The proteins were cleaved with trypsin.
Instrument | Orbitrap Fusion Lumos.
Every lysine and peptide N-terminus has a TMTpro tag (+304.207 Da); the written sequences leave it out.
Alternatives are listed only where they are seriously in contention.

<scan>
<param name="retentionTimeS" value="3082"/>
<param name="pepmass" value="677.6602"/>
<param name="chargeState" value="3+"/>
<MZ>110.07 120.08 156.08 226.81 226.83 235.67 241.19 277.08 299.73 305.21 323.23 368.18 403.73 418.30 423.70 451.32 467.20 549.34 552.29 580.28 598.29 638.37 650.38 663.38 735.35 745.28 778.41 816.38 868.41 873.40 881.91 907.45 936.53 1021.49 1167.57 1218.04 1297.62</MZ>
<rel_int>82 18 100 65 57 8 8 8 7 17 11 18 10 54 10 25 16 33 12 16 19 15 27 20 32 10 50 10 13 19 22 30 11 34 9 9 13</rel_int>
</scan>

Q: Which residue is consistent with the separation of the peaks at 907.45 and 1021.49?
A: Spacing 114.04 -> asparagine (N), residue mass 114.04.

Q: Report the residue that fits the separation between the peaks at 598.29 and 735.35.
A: The interval measures 137.06 and matches histidine (H), residue mass 137.06.

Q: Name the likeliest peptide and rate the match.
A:
1) IMNDENFQHGGTNIH | 99%

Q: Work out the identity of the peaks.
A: y1 = 156.08; immonium H = 110.07; b1 = 418.30; b4 = 778.41; b6 = 1021.49; b2 = 549.34; y7 = 735.35; b5 = 907.45; b13^2 = 881.91; b3 = 663.38; b13-17^2 = 873.40; y6 = 598.29; immonium F = 120.08; y7^2 = 368.18; whole tag = 305.21; y6-18 = 580.28; y8-17^2 = 423.70

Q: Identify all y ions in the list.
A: y1, y6 and y7.

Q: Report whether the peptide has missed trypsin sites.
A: Count: 0.

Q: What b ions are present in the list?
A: b1, b2, b3, b4, b5, b6 and b13.

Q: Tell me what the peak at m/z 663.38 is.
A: It is b3 at m/z 663.38: the first 3 residues (IMN), charge 1+.